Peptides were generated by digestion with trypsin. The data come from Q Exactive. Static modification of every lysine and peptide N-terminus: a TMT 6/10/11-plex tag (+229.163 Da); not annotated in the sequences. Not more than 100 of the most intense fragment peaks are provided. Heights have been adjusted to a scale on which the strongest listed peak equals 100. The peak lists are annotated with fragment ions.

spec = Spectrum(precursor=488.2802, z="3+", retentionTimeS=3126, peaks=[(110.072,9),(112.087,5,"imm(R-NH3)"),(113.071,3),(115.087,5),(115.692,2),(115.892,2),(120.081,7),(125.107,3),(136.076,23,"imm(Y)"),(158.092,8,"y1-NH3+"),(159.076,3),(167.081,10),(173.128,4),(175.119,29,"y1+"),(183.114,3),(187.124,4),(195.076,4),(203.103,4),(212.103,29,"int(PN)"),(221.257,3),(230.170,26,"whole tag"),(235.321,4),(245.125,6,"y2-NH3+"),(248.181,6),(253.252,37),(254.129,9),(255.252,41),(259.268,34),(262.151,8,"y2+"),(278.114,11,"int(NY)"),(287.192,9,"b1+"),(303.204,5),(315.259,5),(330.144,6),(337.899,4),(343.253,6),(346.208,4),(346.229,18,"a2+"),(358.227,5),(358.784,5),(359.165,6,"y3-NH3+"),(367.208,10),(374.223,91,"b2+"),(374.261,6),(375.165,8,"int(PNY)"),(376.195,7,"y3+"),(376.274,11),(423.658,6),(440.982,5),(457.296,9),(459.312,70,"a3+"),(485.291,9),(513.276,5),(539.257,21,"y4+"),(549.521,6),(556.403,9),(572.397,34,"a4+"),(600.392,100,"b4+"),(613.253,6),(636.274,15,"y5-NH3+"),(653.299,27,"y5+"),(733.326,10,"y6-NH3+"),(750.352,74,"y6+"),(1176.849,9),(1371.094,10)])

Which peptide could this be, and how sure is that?
GSLLLPNYNSR
Probability: 0.99

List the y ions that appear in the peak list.
y1, y2, y3, y4, y5 and y6.

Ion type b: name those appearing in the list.
b1, b2 and b4.

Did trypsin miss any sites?
Zero.

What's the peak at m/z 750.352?
m/z 750.352: y6+, the last 6 residues (PNYNSR), charge 1+.